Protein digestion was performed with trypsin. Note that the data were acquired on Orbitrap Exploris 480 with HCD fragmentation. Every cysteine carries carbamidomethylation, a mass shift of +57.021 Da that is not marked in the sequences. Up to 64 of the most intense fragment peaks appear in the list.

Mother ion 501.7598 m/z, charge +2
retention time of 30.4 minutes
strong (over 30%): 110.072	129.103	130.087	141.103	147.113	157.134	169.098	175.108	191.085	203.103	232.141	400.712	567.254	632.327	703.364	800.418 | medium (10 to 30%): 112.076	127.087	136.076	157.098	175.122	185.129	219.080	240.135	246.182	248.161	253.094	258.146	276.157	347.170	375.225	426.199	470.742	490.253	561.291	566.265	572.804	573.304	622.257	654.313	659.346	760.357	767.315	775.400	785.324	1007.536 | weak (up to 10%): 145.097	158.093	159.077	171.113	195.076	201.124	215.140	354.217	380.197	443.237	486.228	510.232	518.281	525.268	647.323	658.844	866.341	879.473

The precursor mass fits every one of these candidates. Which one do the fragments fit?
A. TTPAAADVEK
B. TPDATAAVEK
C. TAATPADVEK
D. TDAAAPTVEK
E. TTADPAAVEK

A.

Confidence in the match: very high
Ions assigned: 129.103 [y1-H2O], 130.087 [y1-NH3], 147.113 [y1], 175.108 [a2], 203.103 [b2], 240.135 [internal-PAA], 258.146 [y2-H2O], 276.157 [y2], 375.225 [y3], 400.712 [y8++], 426.199 [internal-PAAAD], 490.253 [y4], 525.268 [internal-PAAADV], 561.291 [y5], 632.327 [y6], 703.364 [y7], 800.418 [y8]